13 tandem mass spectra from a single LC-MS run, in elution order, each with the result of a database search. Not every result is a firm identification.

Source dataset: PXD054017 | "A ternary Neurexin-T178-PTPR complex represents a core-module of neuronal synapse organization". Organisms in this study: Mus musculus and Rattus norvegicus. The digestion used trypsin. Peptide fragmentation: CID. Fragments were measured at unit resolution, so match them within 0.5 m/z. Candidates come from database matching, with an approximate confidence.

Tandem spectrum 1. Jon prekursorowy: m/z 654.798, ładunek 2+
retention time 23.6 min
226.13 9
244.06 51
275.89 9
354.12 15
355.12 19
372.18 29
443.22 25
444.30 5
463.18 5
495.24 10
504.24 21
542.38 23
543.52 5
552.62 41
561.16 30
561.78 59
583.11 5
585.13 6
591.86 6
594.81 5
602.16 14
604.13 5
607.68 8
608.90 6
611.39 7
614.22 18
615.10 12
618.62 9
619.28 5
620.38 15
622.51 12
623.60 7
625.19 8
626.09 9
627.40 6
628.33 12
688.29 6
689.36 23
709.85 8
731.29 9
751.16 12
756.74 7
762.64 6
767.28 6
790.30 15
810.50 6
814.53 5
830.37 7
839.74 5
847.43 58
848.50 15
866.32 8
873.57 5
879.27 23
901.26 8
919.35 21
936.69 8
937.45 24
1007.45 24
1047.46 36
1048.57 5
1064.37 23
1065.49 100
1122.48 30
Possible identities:
  SVN(deam)C(cam)GTM(ox)VAQPK 0.99
Molecular formula: C52H89N15O20S2
Intensity explained: 64%
Backbone bonds with an ion: 10 of 11
Order not fixed by the main ion series: P11-K12
Explained peaks:
226.13: y2-H2O+
244.06: y2+
354.12: y3-H2O+
355.12: y3-NH3+
372.18: y3+
443.22: y4+
504.24: y9++
542.38: y5+
543.52: y5+ M+1
561.78: y10++
602.16: b6-H2O+
611.39: y11++
620.38: b6+
689.36: y6+
767.28: b7+
790.30: y7+
830.37: y8-NH3+
847.43: y8+
848.50: y8+ M+1
866.32: b8+
919.35: b9-H2O+
937.45: b9+
1007.45: y9+
1047.46: b10-H2O+
1048.57: b10-H2O+ M+1
1065.49: b10+
1122.48: y10+

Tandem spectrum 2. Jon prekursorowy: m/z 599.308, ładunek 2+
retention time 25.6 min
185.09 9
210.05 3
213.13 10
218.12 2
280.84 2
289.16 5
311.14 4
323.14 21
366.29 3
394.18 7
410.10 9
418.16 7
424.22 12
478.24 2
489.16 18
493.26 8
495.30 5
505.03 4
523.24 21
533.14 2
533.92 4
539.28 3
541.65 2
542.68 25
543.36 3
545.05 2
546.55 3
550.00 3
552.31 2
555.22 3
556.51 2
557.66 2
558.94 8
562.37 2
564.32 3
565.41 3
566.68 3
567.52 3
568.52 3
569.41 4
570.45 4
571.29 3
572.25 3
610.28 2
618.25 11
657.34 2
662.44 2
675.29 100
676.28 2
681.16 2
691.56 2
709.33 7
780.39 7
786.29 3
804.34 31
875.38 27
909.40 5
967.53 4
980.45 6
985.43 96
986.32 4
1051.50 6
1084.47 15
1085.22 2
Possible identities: unknown

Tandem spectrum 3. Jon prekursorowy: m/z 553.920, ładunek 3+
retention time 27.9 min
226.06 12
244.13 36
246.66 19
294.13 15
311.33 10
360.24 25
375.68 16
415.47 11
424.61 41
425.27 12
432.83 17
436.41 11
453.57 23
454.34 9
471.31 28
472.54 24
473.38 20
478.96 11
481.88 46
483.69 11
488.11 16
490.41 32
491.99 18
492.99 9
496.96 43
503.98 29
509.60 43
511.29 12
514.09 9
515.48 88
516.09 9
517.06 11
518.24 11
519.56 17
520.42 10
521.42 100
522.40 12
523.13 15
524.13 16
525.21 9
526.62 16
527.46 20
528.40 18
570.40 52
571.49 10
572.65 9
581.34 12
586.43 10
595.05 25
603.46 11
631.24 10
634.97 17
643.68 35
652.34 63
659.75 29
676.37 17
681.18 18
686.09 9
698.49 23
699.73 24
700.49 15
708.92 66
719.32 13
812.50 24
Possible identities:
  HRS(ph)EEENQVNLPK 0.98
Molecular formula: C65H107N22O27P
Intensity explained: 45%
Backbone bonds with an ion: 8 of 12
Order not fixed by the main ion series: H1-R2, S3-E5, P12-K13
Explained peaks:
244.13: y2+
246.66: b4-H3PO4++
294.13: b2+
311.33: b5-H3PO4++
360.24: b5++
375.68: b6-H3PO4++
424.61: b6++
432.83: b7-H3PO4++
471.31: y4+
481.88: b7++
496.96: b8-H3PO4++
521.42: precursor-H3PO4+++
570.40: y5+
571.49: y5+ M+1
603.46: b10-H3PO4++
652.34: b10++
698.49: y6+
708.92: b11++
719.32: b5+
812.50: y7+

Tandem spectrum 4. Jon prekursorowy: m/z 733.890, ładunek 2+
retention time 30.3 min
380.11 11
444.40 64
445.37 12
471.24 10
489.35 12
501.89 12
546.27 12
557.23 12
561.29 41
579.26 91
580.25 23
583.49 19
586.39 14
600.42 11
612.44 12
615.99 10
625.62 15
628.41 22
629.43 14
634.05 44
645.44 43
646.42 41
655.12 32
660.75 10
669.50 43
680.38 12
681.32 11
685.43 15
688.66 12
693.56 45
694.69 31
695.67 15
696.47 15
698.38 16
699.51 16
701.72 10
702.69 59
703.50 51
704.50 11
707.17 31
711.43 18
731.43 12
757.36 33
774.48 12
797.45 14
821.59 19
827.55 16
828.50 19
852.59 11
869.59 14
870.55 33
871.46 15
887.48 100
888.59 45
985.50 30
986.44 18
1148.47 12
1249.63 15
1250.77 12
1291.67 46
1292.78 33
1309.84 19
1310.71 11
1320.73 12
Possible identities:
  KATYDIEVNTRR as its M+1 isotope 0.99
Molecular formula: C62H104N20O21
Intensity explained: 45%
Backbone bonds with an ion: 9 of 11
Order not fixed by the main ion series: N9-R11
Explained peaks:
444.40: y7++
501.89: y8++
546.27: y4+
561.29: b5-H2O+
579.26: b5+
580.25: b5+ M+1
583.49: y9++
634.05: y10++
645.44: y5+
669.50: y11++
774.48: y6+
887.48: y7+
888.59: y7+ M+1
985.50: y8-NH3+
986.44: y8-NH3+ M+1
1249.63: y10-NH3+
1250.77: y10-NH3+ M+1
1291.67: b11+
1292.78: b11+ M+1

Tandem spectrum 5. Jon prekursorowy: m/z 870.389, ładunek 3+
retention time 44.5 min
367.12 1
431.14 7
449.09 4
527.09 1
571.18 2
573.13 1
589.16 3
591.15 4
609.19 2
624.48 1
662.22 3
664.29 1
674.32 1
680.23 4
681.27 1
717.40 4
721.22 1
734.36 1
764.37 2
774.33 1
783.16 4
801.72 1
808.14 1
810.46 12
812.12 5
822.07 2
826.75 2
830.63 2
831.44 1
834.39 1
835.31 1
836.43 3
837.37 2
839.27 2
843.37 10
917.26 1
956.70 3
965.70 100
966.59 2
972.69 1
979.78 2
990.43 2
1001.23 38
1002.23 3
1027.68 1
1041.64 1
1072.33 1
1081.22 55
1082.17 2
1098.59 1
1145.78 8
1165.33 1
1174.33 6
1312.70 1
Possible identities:
  (fo)-M(ox)SGEC(cam)APNVSVSVSTSHTTISGGGSR 0.75
  M(ox)S(fo)GEC(cam)APNVSVSVSTSHTTISGGGSR 0.15
The doubt is over which residue is modified.
Explained peaks under the best match:
431.14: b4-H2O+
449.09: b4+
591.15: b5-H2O+
609.19: b5+
662.22: b6-H2O+
680.23: b6+
681.27: b6+ M+1
783.16: y24+++
810.46: y17++ or b16-H2O++
812.12: y25+++
956.70: y20-H2O++
965.70: y20++
1001.23: y21++
1081.22: y22++
1145.78: y23++

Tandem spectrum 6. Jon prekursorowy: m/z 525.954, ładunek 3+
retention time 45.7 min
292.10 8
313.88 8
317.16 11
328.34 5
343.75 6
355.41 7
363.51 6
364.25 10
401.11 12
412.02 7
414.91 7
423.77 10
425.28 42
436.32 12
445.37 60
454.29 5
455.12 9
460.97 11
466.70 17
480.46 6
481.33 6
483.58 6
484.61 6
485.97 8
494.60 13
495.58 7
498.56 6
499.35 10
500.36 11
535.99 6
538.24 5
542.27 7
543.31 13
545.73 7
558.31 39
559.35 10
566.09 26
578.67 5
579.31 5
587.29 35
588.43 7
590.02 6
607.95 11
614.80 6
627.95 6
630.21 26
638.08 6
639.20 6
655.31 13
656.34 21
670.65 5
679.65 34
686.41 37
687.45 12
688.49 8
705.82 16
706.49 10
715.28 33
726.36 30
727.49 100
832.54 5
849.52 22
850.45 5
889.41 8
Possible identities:
  RAQ(deam)ADLAYQLQVAK 0.90
Molecular formula: C69H114N20O22
Intensity explained: 54%
Backbone bonds with an ion: 9 of 13
Order not fixed by the main ion series: R1-D5
Explained peaks:
317.16: y3+
364.25: b7++
425.28: y7++
445.37: y4+
460.97: y8++
543.31: b5+
558.31: y5+
559.35: y5+ M+1
630.21: b11++
656.34: b6+
679.65: b12++
686.41: y6+
687.45: y6+ M+1
706.49: b13-H2O++
715.28: b13++
727.49: b7+
849.52: y7+
850.45: y7+ M+1

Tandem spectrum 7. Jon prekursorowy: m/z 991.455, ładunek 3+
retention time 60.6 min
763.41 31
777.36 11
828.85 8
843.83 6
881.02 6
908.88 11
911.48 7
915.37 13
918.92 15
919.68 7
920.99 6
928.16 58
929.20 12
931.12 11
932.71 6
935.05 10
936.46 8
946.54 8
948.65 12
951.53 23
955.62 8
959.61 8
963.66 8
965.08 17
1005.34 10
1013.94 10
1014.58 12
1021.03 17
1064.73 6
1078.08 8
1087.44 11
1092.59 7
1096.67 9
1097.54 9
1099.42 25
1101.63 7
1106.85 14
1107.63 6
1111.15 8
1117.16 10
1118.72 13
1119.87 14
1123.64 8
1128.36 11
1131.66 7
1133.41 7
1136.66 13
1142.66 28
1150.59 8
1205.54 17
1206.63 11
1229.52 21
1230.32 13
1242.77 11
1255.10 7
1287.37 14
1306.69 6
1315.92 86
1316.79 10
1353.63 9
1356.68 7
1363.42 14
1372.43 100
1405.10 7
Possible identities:
  TQLGDC(pam)SGIGDPTHYGYSTGQPC(cam)VFIK 0.90
Molecular formula: C129H194N34O43S2
Intensity explained: 48%
Backbone bonds with an ion: 12 of 26
Order not fixed by the main ion series: T1-Q2, G8-I9, G10-D11, P12-Y15, G16-Y17, S18-T19, G20-Q21, P22-K27
Explained peaks:
763.41: y6+
928.16: y16++
946.54: b9+
948.65: y8+
1013.94: y18++
1096.67: b21-H2O++
1099.42: y20++
1101.63: b11-NH3+
1118.72: b11+ or y10-H2O+
1136.66: y10+
1142.66: y21++
1229.52: y22++
1287.37: y23++
1306.69: y24-H2O++
1315.92: y24++
1356.68: y12+
1372.43: y25++

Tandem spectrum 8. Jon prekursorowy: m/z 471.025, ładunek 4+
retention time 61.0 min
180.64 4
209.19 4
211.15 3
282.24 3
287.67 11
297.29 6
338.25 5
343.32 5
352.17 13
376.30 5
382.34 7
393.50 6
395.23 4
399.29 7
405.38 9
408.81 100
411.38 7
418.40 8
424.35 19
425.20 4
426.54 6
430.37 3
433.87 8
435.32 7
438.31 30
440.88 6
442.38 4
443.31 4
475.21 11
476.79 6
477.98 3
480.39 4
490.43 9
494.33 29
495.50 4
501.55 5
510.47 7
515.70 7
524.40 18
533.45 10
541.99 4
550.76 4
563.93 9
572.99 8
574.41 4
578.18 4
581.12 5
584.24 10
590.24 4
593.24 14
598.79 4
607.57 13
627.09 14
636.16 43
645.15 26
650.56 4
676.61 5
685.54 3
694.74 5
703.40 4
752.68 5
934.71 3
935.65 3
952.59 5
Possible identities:
  LPLAVVGSNTIIEVN(deam)GKR 0.98
Molecular formula: C83H145N23O26
Intensity explained: 54%
Backbone bonds with an ion: 10 of 17
Order not fixed by the main ion series: L1-P2, L3-A4, G7-S8, N9-T10, N15-R18
Explained peaks:
211.15: b2+
287.67: y5++
352.17: y6++
395.23: b4+
408.81: y7++
475.21: y4+
494.33: b5+
495.50: b5+ M+1
524.40: b11-H2O++
533.45: b11++
563.93: y10-H2O++
572.99: y10++
574.41: y5+
593.24: b6+
607.57: y11-H2O++
636.16: y12-H2O++ or y12-NH3++
645.15: y12++
703.40: y6+
952.59: b10+

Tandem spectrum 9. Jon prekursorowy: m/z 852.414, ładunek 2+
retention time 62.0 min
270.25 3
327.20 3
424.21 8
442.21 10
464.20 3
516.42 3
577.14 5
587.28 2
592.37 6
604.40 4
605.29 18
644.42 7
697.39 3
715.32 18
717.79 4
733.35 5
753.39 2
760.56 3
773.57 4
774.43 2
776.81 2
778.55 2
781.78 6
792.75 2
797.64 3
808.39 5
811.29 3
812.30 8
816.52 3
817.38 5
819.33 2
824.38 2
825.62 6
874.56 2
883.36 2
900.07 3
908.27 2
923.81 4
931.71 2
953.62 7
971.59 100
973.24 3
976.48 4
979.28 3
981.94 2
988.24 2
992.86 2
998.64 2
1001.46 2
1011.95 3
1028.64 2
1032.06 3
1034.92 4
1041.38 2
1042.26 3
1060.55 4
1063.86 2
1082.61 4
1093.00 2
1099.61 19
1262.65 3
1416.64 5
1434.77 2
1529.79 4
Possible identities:
  (fo)-IGAGDYQPTEQDILR 0.85
  anything else 0.15
Molecular formula: C73H114N20O27
Intensity explained: 65%
Backbone bonds with an ion: 11 of 14
Order not fixed by the main ion series: I1-A3, D12-I13
Explained peaks:
327.20: b4+
424.21: b5-H2O+
442.21: b5+
516.42: y4+
587.28: b6-H2O+
605.29: b6+
644.42: y5+
715.32: b7-H2O+
733.35: b7+
773.57: y6+
774.43: y6+ M+1
812.30: b8-H2O+
874.56: y7+
953.62: y8-H2O+
971.59: y8+
1060.55: b10+
1082.61: y9-NH3+
1099.61: y9+
1262.65: y10+
1416.64: b13+
1434.77: y12+
1529.79: b14+

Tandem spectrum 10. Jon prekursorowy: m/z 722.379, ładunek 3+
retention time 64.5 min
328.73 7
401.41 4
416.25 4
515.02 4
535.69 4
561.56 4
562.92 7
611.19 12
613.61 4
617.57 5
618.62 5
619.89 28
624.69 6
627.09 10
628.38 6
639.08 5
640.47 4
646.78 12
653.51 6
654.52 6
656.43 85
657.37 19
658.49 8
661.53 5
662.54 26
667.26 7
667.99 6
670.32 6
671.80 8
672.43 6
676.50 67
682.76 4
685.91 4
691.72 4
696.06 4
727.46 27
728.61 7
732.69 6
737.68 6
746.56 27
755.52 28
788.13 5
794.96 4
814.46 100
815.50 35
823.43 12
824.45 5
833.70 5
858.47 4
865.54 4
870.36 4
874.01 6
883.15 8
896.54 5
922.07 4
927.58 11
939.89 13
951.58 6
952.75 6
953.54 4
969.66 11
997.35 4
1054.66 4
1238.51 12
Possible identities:
  DHSSLALVQN(deam)GDISAPSAILR 0.90
Molecular formula: C92H153N27O33
Intensity explained: 67%
Backbone bonds with an ion: 9 of 20
Order not fixed by the main ion series: D1-A6, L7-V8, N10-D12, P16-A18, L20-R21
Explained peaks:
328.73: y6++
401.41: y3+
611.19: b6+
619.89: b12++
656.43: y6+
657.37: y6+ M+1
671.80: y13++
676.50: b13++
727.46: y7+
728.61: y7+ M+1
746.56: b15-H2O++
755.52: b15++
814.46: y8+
815.50: y8+ M+1
823.43: b8+
824.45: b8+ M+1
927.58: y9+
939.89: b19++
951.58: b9+
1238.51: b12+

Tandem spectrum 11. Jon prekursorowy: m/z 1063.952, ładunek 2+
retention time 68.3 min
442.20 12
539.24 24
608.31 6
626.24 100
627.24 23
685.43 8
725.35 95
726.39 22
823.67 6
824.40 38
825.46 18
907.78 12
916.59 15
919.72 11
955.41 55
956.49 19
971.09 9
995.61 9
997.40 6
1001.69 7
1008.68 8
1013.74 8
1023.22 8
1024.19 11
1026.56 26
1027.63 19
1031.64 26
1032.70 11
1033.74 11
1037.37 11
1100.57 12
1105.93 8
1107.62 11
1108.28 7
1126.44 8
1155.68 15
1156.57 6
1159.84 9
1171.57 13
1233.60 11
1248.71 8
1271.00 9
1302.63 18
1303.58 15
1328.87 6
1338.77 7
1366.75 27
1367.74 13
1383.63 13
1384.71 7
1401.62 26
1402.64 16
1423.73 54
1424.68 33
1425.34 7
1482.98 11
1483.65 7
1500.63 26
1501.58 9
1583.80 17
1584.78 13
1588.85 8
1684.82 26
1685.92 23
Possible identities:
  M(ox)FFTC(cam)GPNEAMVVSGFC(cam)R as its M+1 isotope 0.99
Molecular formula: C91H136N24O27S4
Intensity explained: 76%
Backbone bonds with an ion: 12 of 17
Order not fixed by the main ion series: M1-F2, P7-N8, G15-R18
Explained peaks:
442.20: b3+
539.24: y4+
608.31: y5-H2O+
626.24: y5+
627.24: y5+ M+1
685.43: b5-H2O+
725.35: y6+
726.39: y6+ M+1
824.40: y7+
825.46: y7+ M+1
916.59: y16++
955.41: y8+
956.49: y8+ M+1
1026.56: y9+
1027.63: y9+ M+1
1100.57: b9+
1155.68: y10+
1156.57: y10+ M+1
1171.57: b10+
1302.63: b11+
1303.58: b11+ M+1
1366.75: y12+
1367.74: y12+ M+1
1383.63: b12-H2O+
1401.62: b12+
1402.64: b12+ M+1
1423.73: y13+
1424.68: y13+ M+1
1483.65: b13-NH3+
1500.63: b13+
1501.58: b13+ M+1
1583.80: y14+
1584.78: y14+ M+1
1684.82: y15+
1685.92: y15+ M+1

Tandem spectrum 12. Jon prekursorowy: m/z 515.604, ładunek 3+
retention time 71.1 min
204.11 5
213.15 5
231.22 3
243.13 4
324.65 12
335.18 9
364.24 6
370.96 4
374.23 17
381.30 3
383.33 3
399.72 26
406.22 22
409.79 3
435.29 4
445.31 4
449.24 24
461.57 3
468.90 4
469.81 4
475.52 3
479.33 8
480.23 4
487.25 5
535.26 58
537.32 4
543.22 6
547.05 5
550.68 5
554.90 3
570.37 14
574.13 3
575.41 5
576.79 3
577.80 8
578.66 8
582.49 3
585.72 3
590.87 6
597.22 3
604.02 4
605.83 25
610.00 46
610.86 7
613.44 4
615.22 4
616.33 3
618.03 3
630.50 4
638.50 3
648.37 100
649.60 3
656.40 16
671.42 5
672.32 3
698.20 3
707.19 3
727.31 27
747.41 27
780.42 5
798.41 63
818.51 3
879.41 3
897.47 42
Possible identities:
  (fo)-KIGEAEAAVIEAMGK 0.60
  K(fo)IGEAEAAVIEAMGK 0.10
  anything else 0.30
The doubt is over which residue is modified.
Explained peaks under the best match:
204.11: y2+
324.65: y6++
335.18: y3+
364.24: b7++
374.23: y7++
399.72: b8++
406.22: y4+
409.79: y8++
445.31: y9++
449.24: b9++
535.26: y5+
570.37: b11++
605.83: b12++
610.00: y12++
648.37: y6+
656.40: b6+
671.42: b13++
727.31: b7+
747.41: y7+
780.42: b8-H2O+
798.41: b8+
818.51: y8+
897.47: b9+

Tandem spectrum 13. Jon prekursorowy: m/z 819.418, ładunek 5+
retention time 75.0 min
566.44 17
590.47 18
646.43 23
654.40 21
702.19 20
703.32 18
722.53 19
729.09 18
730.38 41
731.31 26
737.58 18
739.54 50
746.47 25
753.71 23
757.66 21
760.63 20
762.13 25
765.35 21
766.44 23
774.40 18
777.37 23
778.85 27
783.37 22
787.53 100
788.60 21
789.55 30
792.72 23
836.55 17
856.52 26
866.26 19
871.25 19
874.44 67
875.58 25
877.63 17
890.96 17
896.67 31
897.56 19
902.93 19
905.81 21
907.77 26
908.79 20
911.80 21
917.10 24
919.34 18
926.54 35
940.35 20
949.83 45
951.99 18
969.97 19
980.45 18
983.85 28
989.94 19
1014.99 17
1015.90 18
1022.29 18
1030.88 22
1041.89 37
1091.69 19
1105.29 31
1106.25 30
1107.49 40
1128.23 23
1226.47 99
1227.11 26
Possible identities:
  KAEAFQMYQEAAQLDMLLEKLPQVAEEISGPLTSANK as its M+1 isotope 0.80
  anything else 0.20
Explained peaks:
730.38: y7+
787.53: y8+
788.60: y8+ M+1
874.44: y9+
875.58: y9+ M+1
926.54: b24+++ or y26-H2O+++
949.83: b25+++
1041.89: b18++ or y29+++
1226.47: b10+ or b21++